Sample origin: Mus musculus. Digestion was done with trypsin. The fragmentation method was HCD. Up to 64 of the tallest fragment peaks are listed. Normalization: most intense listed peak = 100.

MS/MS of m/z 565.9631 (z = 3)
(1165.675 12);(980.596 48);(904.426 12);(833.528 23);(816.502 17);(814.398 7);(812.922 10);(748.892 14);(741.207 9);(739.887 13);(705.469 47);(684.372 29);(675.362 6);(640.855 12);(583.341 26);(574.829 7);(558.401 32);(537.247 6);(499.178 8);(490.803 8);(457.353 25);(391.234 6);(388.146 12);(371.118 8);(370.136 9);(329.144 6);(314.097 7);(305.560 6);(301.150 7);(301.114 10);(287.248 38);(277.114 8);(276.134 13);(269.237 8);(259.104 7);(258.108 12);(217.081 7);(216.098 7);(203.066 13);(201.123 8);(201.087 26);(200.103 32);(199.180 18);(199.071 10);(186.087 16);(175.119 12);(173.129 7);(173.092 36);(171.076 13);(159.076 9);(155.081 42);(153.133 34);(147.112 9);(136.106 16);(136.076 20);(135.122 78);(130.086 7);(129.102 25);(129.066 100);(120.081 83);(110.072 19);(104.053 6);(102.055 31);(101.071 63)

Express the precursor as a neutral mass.
1694.867 Da; that is (m/z − 1.00728) times 3.

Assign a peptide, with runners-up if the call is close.
1) AGAESDGQFQFTGIK[Label:13C(6)]K[Label:13C(6)], very high, 99%

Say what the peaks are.
101.07 is a2; 102.06 is immonium E; 120.08 is immonium F; 129.07 is b2; 135.12 is y1-H2O; 136.11 is y1-NH3; 153.13 is y1; 159.08 is int(TG); 173.09 is int(AE-CO); 186.09 is int(GQ); 199.07 is int(ES-H2O); 200.10 is b3; 201.09 is int(AE); 203.07 is int(SD); 217.08 is int(ES); 258.11 is int(GAE); 269.24 is y2-H2O; 276.13 is int(QF); 287.25 is y2; 301.11 is int(DGQ); 301.15 is a4; 329.14 is b4; 388.15 is int(SDGQ); 457.35 is y4; 490.80 is y8++; 558.40 is y5; 574.83 is y10-NH3++; 583.34 is y10++; 640.86 is y11++; 675.36 is y12-H2O++; 684.37 is y12++; 705.47 is y6; 739.89 is y13-H2O++; 748.89 is y13++; 812.92 is y15++; 816.50 is y7-NH3; 833.53 is y7; 980.60 is y8; 1165.68 is y10

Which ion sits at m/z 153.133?
m/z 153.133 is identified as y1, representing the last residue (K), charge 1+.

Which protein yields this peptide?
ATP synthase F(0) complex subunit k, mitochondrial (Atp5mk, Q78IK2), residues 2 to 17.